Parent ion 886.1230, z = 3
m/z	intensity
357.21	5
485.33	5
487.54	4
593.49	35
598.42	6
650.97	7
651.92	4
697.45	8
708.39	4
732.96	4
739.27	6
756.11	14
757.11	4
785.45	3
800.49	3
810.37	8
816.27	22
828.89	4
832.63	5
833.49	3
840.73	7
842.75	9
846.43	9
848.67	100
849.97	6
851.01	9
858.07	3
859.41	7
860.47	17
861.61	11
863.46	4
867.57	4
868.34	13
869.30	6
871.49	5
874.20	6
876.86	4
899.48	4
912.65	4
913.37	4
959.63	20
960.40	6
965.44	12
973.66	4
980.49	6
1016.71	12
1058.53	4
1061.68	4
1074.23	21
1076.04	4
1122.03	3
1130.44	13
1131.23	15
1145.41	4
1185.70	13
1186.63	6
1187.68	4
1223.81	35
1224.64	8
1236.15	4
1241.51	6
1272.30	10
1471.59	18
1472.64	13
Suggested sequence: IPWIDNPEFEDDPDLYVLKPLK
Estimated probability: 99%
Chemical formula: C126H186N26O37 | Precursor mass error: -0.0 ppm | Share of listed intensity explained: 68% | Measured neutral mass: 2655.347 Da | Stretches of unproven order: P7-E8, F9-E10, P13-D14, P20-K22
Matched peaks:
- 848.67: y21+++
- 1223.81: y20++
- 593.49: y10++
- 816.27: y20+++
- 1074.23: y18++
- 959.63: y16++
- 1471.59: b12
- 860.47: y7
- 1185.70: y10
- 1472.64: b12 isotope
- 1130.44: y19++
- 965.44: b8
- 1016.71: y17++
- 861.61: y7 isotope
- 1272.30: y21++
- 846.43: y14++
- 697.45: y6
- 810.37: y20-H2O+++ or y20-NH3+++
- 650.97: y11++
- 1186.63: y10 isotope
- 980.49: b16++
- 598.42: y5
- 1241.51: b10
- 739.27: b6
- 357.21: y3
- 485.33: y4
- 708.39: y12++
- 973.66: y8

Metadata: The digesting enzyme was trypsin. Fragmentation: CID. Low-resolution MS/MS; allow 0.5 m/z on fragment masses.